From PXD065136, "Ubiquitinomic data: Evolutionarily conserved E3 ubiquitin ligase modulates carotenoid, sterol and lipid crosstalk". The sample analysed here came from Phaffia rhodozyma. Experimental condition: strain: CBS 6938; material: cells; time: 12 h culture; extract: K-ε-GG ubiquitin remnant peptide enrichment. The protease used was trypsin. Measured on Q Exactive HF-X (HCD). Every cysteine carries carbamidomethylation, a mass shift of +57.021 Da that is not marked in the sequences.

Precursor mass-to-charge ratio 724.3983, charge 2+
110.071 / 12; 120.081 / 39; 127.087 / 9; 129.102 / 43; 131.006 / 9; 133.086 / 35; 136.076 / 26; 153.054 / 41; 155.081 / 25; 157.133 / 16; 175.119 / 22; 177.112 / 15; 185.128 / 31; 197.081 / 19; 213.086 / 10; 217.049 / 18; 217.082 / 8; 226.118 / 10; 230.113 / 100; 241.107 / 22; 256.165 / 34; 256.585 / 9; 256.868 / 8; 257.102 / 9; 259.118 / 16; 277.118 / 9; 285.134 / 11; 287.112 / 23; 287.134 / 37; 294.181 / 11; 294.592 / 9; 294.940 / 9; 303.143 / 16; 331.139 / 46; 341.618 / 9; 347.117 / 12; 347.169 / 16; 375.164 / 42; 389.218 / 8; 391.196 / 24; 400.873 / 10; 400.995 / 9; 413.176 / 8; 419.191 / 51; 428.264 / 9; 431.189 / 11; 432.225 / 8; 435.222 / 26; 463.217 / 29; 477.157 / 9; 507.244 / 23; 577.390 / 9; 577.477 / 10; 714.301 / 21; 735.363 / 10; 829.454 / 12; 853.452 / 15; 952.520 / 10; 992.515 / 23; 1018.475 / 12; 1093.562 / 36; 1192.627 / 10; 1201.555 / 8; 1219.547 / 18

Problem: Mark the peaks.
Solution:
m/z 1093.562: y9
m/z 256.165: b3
m/z 185.128: b2
m/z 136.076: imm. Y
m/z 992.515: y8
m/z 175.119: y1
m/z 157.133: a2
m/z 829.454: y7
m/z 1192.627: y10

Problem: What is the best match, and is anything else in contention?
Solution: ALAVTYQQGLLDR
Chance of being right: 99%